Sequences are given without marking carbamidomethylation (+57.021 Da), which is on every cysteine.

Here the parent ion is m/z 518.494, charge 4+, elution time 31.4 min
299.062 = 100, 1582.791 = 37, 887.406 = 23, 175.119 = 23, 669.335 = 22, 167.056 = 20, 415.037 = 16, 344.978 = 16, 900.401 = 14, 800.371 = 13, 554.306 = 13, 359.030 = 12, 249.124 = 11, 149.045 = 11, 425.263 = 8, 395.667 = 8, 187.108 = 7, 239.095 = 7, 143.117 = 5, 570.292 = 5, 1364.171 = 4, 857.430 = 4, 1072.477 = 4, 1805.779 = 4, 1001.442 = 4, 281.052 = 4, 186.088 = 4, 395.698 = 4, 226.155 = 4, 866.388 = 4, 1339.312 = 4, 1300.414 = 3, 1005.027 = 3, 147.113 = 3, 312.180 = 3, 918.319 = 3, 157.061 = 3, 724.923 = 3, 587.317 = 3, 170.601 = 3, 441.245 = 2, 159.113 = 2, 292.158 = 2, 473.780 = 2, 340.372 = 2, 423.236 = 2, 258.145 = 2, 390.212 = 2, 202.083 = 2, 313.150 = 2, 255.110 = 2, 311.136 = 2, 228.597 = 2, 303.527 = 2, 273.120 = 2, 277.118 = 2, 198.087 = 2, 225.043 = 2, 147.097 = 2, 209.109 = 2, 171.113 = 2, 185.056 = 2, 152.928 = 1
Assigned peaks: 175.119 is y_1, 312.180 is y_2, 425.263 is y_3, 554.306 is y_4, 669.335 is y_5, 800.371 is y_6, 887.406 is y_7, 1001.442 is y_8, 1072.477 is y_9, 866.388 is y_15++, 226.155 is b_2, 170.601 is b_3++, 441.245 is b_4, 570.292 is b_5, 900.401 is b_8, 423.236 is b_4-H2O, 255.110 is internal ANS-H2O, 273.120 is internal ANS, 313.150 is internal PNT
Best match: KPNTEQSDVANSMDELHR (99%)
PTMs: none
Elemental formula: C83H135N27O33S
Theoretical neutral mass: 2069.9436 Da
Intensity explained: 31%
Backbone bonds with an ion: 14 of 17
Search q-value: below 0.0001
Observed mass: 2069.947 Da

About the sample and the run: The sample analysed here came from Schistosoma mansoni. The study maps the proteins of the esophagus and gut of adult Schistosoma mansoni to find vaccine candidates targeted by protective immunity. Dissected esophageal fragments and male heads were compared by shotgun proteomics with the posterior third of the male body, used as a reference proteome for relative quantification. Sample conditions: material: esophageal fragment; time: adult, 45 days after mouse infection. Enzymatic digestion was performed using trypsin.